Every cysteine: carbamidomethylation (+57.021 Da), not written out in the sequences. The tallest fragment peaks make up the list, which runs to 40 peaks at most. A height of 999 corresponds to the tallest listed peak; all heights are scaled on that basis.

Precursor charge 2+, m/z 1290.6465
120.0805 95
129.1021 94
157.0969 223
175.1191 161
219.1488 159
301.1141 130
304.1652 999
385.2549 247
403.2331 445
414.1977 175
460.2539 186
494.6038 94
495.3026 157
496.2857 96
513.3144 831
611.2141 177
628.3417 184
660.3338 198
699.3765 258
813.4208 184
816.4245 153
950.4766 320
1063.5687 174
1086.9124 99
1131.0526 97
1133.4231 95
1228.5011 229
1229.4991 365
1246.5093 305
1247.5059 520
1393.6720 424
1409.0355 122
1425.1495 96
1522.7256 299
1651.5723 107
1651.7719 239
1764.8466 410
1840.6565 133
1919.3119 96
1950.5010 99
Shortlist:
1. [+43.0058]-IFVGENILEESENLHNADQPLR [high]
Measured neutral mass: 2579.278 Da
Order not fixed by the main ion series: E5-I7, S11-N13, P20-L21
Peaks accounted for: 304.1652 b2+, 513.3144 y4+, 403.2331 b3+, 1393.6720 y12+, 1764.8466 y15+, 950.4766 y8+, 1522.7256 y13+, 699.3765 y6+, 385.2549 y3+, 1651.7719 y14+, 157.0969 b1+, 460.2539 b4+, 628.3417 y5+, 813.4208 y7+, 414.1977 int GENI, 1063.5687 y9+, 175.1191 y1+, 495.3026 y4-H2O+, 816.4245 b7+, 301.1141 int GEN, 496.2857 y4-NH3+, 120.0805 Imm-F, 129.1021 a1+

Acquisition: In terms of species, the sample is from Homo sapiens. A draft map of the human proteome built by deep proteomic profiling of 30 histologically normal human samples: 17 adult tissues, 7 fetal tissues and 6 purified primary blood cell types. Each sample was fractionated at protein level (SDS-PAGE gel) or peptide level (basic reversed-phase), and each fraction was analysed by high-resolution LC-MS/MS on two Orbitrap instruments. Experimental condition: clinical group: histologically normal; time: adult; material: CD4+ T cells; extract: basic reversed-phase peptide fractionation; method: basic reversed-phase fractionation, LTQ Orbitrap Elite; fraction: 07. Acquired with HCD fragmentation.